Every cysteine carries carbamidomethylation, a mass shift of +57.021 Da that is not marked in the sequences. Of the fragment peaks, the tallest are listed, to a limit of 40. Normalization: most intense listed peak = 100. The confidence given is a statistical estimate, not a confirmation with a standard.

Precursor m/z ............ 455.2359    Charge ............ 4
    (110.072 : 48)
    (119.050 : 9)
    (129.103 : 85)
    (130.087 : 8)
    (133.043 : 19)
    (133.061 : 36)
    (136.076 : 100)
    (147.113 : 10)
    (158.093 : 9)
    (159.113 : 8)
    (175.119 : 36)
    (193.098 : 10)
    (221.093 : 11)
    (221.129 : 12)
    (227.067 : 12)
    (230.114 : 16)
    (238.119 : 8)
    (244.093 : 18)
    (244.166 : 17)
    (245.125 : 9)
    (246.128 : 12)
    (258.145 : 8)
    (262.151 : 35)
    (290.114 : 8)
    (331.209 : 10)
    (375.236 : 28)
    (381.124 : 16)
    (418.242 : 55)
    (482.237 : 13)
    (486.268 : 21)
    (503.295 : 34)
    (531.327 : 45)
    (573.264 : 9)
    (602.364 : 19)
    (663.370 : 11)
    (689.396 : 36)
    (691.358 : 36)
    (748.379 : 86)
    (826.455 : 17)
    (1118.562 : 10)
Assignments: imm(H) = 110.07; imm(Y) = 136.08; y1-NH3 = 158.09; y1 = 175.12; b2-NH3 = 227.07; TQ internal = 230.11; b2 = 244.09; y2-NH3 = 245.13; y2 = 262.15; y3 = 375.24; y4-NH3 = 486.27; y4 = 503.30; y5 = 602.36; y6 = 689.40; y7 = 826.46; y9 = 1118.56
Candidate: DQVKTQYEHSVQISR
Match probability: 0.99
Modifications: none; Chemical formula: C77H124N24O27; Backbone bonds with an ion: 9 of 14; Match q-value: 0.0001; Taxon: Mus musculus; Residues the ladder does not order: D1-Q2, V3-Q6, Y7-E8
Likely co-fragmented peptide: YGCLSGVR [z=2] - b2 = 221.09; y3 = 331.21; b3 = 381.12; y4 = 418.24; y5 = 531.33; y6 = 691.36; y7 = 748.38

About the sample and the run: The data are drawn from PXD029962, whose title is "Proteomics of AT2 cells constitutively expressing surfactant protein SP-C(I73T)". Material from Mus musculus was analysed. Experimental condition: strain: C57BL/6J; material: isolated lung alveolar type 2 cells; genotype: wild type (WT/CreERT). Proteins were subjected to digestion with trypsin. Acquisition details: instrument Q Exactive HF, fragmentation HCD.